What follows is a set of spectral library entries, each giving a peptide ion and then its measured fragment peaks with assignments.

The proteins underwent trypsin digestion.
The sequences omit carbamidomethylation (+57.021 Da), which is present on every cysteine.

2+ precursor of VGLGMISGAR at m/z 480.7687
104.053 5 immonium M
110.071 4
120.081 6
129.066 3 int GA
129.102 13 a2
130.086 4
136.076 6
143.118 8 int GL-CO
147.112 6
157.097 11 b2
157.134 4
158.092 3 y1-NH3
159.092 5
171.113 5 int GL
175.119 12 y1
183.112 2
187.086 2
187.144 2
195.112 2
196.144 5
197.128 9
199.180 2
214.118 2
214.155 5
214.291 5
214.304 4
215.139 3
217.136 3
224.139 2
225.159 3
228.134 6 int GLG
230.149 3
244.107 4
244.165 2
248.160 13
257.131 3
270.181 3 b3
283.176 5
286.151 2 y3-NH3
299.207 2 a4
302.153 4 int LGM
303.177 5 y3
308.196 3
327.202 3 b4
359.174 3 int GLGM
363.186 4
373.182 6 y4-NH3
382.245 5
390.209 29 y4
422.228 3 y9-H2O 2+
440.228 3 b5-H2O
471.759 5 precursor-H2O 2+
476.272 4
503.293 38 y5
634.333 23 y6
645.357 3
674.331 2 y7-NH3
691.354 100 y7
695.349 4
718.419 3
719.367 7
733.383 2
804.438 14 y8
861.459 51 y9
Confidence: 99%